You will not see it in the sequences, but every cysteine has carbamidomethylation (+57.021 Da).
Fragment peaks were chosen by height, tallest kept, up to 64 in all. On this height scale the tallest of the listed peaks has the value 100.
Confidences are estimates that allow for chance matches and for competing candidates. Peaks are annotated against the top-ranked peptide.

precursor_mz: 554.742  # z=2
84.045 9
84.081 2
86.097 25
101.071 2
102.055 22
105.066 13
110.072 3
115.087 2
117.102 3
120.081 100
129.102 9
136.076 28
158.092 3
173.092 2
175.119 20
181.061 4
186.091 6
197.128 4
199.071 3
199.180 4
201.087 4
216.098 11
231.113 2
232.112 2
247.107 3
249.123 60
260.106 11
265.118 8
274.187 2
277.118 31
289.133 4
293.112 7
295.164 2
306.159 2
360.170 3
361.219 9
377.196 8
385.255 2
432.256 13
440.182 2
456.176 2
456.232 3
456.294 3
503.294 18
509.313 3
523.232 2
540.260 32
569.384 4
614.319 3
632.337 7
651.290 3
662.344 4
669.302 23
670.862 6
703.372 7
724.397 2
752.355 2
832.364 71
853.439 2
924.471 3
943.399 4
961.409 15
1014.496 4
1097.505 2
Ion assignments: 175.119 y(1) +R, 306.159 y(2) +M, 377.196 y(3) +A, 540.260 y(4) +Y, 669.302 y(5) +E, 832.364 y(6) +Y, 961.409 y(7) +E, 277.118 b(2) +FE, 440.182 b(3) +Y, 158.092 y(1)-NH3, 289.133 y(2)-NH3, 360.170 y(3)-NH3, 523.232 y(4)-NH3, 651.290 y(5)-H2O, 943.399 y(7)-H2O, 249.123 a(2), 265.118 EY-CO internal, 293.112 EY internal, 456.176 YEY internal, 84.045 imm E-H2O, 102.055 imm E, 120.081 imm F, 136.076 imm Y
Best match: FEYEYAMR
Confidence: secure
Mods: none | Elemental formula: C51H69N11O15S | Explained intensity: 68% | Cleavages seen: 7 of 7 | Protein: Non-POU domain-containing octamer-binding protein (NONO, Q15233) | Location: 263-270 | Species: Homo sapiens | Precursor neutral mass: 1107.469 Da

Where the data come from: Taxon: Homo sapiens. Conditions of this sample: run type: fraction series; strain: Hep3B; material: cells; health: hepatocellular carcinoma; method: Q Exactive, data-dependent LC-MS/MS; fraction: fraction 24. Fragmented using HCD.